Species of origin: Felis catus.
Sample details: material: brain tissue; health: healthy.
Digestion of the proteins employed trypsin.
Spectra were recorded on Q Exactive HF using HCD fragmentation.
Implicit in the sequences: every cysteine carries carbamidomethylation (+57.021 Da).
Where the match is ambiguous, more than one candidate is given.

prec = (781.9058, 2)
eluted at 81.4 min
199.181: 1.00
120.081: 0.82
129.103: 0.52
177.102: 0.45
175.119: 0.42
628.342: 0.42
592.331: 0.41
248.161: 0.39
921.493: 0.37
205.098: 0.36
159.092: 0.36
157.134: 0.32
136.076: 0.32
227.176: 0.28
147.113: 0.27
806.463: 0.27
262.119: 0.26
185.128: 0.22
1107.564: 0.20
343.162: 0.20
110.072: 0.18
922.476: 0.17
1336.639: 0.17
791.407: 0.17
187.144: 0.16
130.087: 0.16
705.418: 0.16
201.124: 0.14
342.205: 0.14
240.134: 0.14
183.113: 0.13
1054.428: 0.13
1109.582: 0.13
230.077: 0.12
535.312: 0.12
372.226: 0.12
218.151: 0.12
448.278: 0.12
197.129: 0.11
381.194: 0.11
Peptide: LLDNWDTLGSTVTK
Est. probability: 99%
Modifications: none | Formula: C69H111N17O24 | Calculated monoisotopic mass: 1561.7988 Da | Error: -1.1 ppm | Explained intensity: 52% | Cleavages seen: 11 of 13 | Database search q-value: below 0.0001 | Protein's organism: Felis catus | Stretches of unproven order: T11-V12
Labelled peaks:
129.103,y1-H2O+
130.087,y1-NH3+
147.113,y1+
159.092,immonium W
183.113,int. TV-H2O
199.181,a2+
201.124,int. TV
227.176,b2+
230.077,int. DN
248.161,y2+
342.205,b3+
343.162,int. LDN
448.278,y4+
535.312,y5+
592.331,y6+
705.418,y7+
806.463,y8+
921.493,y9+
1107.564,y10+
1336.639,y12+